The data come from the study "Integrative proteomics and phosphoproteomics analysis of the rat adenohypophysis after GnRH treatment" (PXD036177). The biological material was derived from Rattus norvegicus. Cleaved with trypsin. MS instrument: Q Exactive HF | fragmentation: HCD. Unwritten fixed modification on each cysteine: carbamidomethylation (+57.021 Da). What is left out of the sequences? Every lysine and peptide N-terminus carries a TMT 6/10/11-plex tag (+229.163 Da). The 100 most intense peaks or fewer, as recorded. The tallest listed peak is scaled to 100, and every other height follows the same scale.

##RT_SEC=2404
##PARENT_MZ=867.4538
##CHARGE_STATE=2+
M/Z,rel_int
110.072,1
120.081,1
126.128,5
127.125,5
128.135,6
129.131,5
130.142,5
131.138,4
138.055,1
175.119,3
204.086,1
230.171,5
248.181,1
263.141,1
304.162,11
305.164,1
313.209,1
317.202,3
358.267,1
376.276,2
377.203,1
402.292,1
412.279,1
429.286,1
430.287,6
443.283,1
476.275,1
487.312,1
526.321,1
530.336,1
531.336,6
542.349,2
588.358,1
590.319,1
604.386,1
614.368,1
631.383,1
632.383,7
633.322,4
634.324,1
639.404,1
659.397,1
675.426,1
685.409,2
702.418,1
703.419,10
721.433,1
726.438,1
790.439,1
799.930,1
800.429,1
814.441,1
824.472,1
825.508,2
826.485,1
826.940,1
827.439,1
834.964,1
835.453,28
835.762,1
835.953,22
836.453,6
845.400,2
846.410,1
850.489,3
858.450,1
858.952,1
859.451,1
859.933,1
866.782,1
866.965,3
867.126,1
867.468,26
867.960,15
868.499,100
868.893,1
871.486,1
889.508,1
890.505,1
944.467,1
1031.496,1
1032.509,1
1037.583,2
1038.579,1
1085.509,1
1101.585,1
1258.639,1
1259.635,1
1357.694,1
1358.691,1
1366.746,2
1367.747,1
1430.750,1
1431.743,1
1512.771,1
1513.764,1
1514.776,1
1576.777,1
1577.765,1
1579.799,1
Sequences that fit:
* M(ox)VNLSVPDTIDER: almost certain
Chemical formula: C70[13C]4H125N18[15N]O26S
Calculated monoisotopic mass: 1732.8868 Da
Mass error: +3.6 ppm
Intensity explained: 39%
Cleavages seen: 9 of 12
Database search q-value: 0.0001
Fragment annotation: 835.453 is prec-CH4SO++; 835.953 is prec-CH4SO++ iso1; 304.162 is y2; 836.453 is prec-CH4SO++ iso2; 128.135 is reporter; 126.128 is reporter; 230.171 is cleaved tag; 130.142 is reporter; 129.131 is reporter; 127.125 is reporter; 633.322 is y5; 131.138 is reporter; 175.119 is y1; 845.400 is y7; 825.508 is b6-CH4SO; 1366.746 is b11-CH4SO; 1037.583 is b8-CH4SO; 1031.496 is y9; 889.508 is b6; 726.438 is b5-CH4SO; 412.279 is b2-CH4SO; 305.164 is y2 iso1; 1367.747 is b11-CH4SO iso1; 377.203 is b1; 1258.639 is y11; 639.404 is b4-CH4SO; 634.324 is y5 iso1; 590.319 is b3; 871.486 is b6-H2O; 858.450 is prec-H2O++; 790.439 is b5; 858.952 is prec-H2O++ iso1; 1357.694 is y12; 526.321 is b3-CH4SO; 846.410 is y7 iso1; 859.451 is prec-H2O++ iso2; 890.505 is b6 iso1; 1038.579 is b8-CH4SO iso1; 944.467 is y8; 1358.691 is y12 iso1; 1259.635 is y11 iso1; 1101.585 is b8; 476.275 is b2; 1431.743 is b11 iso1; 1430.750 is b11